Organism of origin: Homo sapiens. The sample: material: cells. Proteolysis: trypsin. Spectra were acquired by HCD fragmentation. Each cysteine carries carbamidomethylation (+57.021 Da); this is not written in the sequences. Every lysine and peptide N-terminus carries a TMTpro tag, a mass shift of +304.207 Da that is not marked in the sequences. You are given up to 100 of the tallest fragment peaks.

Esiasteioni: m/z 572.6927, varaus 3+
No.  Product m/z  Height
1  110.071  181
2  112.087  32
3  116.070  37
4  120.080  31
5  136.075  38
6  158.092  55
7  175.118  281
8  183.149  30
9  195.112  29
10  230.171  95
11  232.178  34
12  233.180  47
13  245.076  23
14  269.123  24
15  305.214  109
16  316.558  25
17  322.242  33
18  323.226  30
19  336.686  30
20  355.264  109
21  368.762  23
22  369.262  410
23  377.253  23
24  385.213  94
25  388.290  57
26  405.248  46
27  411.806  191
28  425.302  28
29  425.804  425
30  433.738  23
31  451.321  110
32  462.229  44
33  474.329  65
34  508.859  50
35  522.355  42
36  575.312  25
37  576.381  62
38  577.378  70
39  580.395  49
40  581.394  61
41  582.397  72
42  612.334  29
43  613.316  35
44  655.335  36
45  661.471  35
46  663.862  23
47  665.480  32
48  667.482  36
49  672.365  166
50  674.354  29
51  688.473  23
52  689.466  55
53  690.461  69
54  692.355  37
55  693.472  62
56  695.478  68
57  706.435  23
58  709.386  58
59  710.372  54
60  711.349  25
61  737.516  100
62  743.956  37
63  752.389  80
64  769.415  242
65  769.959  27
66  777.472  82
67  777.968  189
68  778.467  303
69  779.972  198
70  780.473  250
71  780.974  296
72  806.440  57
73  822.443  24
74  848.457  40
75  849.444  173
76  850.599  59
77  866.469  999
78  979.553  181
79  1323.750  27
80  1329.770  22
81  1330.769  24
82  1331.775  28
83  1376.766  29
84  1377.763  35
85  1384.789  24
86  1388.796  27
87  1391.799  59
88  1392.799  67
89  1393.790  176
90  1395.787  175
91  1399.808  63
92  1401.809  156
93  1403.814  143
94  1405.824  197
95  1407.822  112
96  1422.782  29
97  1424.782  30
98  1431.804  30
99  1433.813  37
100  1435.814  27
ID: KIPPPIGTER
Match confidence: confident, 99%
Matched intensity: 41%
Backbone bonds with an ion: 7 of 9
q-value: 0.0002
Protein match: Ankyrin repeat and KH domain-containing protein 1 (ANKHD1, Q8IWZ3)
Location: 2363-2372
Precursor neutral mass: 1715.056 Da
Residues the ladder does not order: G7-E9
Fragment assignments:
- 866.469: y8
- 425.804: b2++
- 369.262: b1++
- 175.118: y1
- 769.415: y7
- 979.553: y9
- 849.444: y8-NH3
- 672.365: y6
- 305.214: whole tag
- 737.516: b1
- 385.213: y7++
- 752.389: y7-NH3
- 474.329: b3++
- 850.599: b2
- 158.092: y1-NH3
- 405.248: internal IPPP
- 462.229: y4
- 848.457: y8-H2O
- 655.335: y6-NH3
- 112.087: Imm-R-NH3
- 336.686: y6++
- 575.312: y5
- 433.738: y8++